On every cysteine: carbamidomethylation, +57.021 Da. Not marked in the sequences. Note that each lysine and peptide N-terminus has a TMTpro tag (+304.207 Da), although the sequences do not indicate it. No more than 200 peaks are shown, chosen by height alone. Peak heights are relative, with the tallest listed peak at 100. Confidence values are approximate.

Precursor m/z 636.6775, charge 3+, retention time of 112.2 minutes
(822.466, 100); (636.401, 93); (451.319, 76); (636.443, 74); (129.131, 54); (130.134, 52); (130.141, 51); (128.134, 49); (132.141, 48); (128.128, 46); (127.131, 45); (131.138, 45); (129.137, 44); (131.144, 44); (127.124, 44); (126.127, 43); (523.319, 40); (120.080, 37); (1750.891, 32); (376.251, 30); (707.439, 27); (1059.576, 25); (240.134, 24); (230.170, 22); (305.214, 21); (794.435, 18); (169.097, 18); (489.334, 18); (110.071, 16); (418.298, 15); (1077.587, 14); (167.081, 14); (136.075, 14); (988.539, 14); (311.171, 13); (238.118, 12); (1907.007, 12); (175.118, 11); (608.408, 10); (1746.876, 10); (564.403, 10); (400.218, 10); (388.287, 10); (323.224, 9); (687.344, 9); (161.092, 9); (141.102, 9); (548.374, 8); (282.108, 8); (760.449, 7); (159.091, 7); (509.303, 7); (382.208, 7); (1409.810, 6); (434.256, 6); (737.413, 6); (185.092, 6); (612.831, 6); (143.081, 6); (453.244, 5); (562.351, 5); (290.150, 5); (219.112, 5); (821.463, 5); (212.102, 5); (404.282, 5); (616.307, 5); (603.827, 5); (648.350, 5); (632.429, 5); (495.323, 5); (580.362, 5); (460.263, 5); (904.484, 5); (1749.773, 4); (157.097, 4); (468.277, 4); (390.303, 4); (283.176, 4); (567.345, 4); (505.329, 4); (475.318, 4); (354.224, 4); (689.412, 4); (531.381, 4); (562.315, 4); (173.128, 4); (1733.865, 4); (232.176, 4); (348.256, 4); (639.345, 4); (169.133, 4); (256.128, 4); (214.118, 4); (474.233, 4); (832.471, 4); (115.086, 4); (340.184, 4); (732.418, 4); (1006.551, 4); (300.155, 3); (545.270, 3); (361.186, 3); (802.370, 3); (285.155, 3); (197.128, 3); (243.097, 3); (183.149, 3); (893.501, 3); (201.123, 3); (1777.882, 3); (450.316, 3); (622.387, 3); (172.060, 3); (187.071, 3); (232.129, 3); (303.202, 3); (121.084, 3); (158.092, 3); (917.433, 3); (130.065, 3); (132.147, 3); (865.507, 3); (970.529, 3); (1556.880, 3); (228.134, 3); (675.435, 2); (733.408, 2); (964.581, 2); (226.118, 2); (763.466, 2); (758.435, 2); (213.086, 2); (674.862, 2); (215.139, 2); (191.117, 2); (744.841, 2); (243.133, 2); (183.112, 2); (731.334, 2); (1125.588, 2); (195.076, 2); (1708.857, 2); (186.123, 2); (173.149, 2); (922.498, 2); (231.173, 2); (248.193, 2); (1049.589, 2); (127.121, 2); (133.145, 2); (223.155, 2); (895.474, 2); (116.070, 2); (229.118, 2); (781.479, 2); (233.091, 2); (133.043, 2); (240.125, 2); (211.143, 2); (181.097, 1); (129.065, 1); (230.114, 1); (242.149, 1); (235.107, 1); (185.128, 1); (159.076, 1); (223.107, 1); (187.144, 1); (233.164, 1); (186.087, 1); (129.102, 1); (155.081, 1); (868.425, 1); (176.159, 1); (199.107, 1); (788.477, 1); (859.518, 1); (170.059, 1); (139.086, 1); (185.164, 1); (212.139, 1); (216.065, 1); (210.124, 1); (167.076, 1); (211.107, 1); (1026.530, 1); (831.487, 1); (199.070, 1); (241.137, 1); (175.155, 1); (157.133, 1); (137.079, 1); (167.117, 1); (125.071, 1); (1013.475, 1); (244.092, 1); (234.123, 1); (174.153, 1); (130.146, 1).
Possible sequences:
#1 AFLADPSAFAAAAPAAAA [fairly high, 90%]
Elemental formula: C82[13C]7H135N19[15N]2O25 | Monoisotopic mass: 1907.0114 Da | Matched intensity: 54% | Species: Mus musculus | Observed mass: 1907.011 Da | Order not fixed by the main ion series: L3-A4, P6-S7, F9-A13, P14-A15
Annotated peaks:
161.092  y2
232.129  y3
400.218  y5
376.251  b1
523.319  b2
707.439  b4
822.466  b5
1006.551  b7
1077.587  b8
143.081  y2-H2O
214.118  y3-H2O
285.155  y4-H2O
988.539  b7-H2O
1059.576  b8-H2O
348.256  a1
495.323  a2
608.408  a3
1049.589  a8
238.118  internal-PSA-H2O
240.134  internal-AAP
256.128  internal-PSA
290.150  internal-AFA
300.155  internal-LAD
311.171  internal-AAAP
361.186  internal-AFAA
474.233  internal-PSAFA
545.270  internal-PSAFAA
120.080  immonium F
305.214  tag ion
126.127  reporter
127.121  reporter
127.124  reporter
127.131  reporter
128.128  reporter
128.134  reporter
129.131  reporter
129.137  reporter
130.134  reporter
130.141  reporter
130.146  reporter
131.138  reporter
131.144  reporter
132.141  reporter
132.147  reporter
133.145  reporter
121.084  immonium F isotope
241.137  internal-AAP isotope

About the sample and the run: The sample was taken from Mus musculus. Sample conditions: material: chondrocytes; extract: total protein (unenriched); fraction: 12. The peptides result from digestion with trypsin. Measurements were performed with Orbitrap Fusion Lumos as the instrument.